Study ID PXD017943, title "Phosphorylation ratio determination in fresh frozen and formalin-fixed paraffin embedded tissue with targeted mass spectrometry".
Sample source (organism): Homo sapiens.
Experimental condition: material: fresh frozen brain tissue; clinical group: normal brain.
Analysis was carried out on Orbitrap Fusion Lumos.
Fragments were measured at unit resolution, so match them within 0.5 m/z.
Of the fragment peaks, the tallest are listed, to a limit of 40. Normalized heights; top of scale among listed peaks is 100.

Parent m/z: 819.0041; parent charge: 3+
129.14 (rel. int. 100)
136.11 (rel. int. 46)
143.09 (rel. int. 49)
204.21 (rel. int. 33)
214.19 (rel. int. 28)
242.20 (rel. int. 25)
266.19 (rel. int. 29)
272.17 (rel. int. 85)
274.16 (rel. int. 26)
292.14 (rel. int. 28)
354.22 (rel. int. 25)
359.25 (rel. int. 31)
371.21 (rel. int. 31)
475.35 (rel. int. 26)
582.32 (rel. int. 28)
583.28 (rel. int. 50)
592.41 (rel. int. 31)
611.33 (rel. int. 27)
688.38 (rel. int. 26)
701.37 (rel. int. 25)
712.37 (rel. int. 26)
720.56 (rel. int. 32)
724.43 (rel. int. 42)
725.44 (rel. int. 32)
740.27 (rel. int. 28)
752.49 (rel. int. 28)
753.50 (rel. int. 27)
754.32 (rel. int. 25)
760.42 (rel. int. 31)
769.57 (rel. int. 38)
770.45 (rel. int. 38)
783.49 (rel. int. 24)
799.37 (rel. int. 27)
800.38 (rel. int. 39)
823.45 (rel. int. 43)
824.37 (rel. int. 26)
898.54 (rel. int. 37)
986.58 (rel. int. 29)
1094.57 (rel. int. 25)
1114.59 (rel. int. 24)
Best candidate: TDHGAEIVY(+79.97)KS(+79.97)PVVSGDTS(+79.97)PR (confidence 0.50); or TDHGAEIVY(+79.97)KS(+79.97)PVVSGDT(+79.97)SPR (confidence 0.30); or TDHGAEIVY(+79.97)KS(+79.97)PVVS(+79.97)GDTSPR (confidence 0.10)
From protein: Microtubule-associated protein tau (MAPT, P10636) | Taxon: Homo sapiens | Observed mass: 2453.990 Da
Annotated peaks (best match): y2+ (272.17), b3+ (354.22), y11-H3PO4++ or b15+++ (582.32), b6+ (611.33), y7-H3PO4+ (701.37), y6+ (712.37), b7+ (724.43), y7+ (799.37), y8-H3PO4+ (800.38), b8+ (823.45), b8+ 13C (824.37), y8+ (898.54), y10+ (1094.57)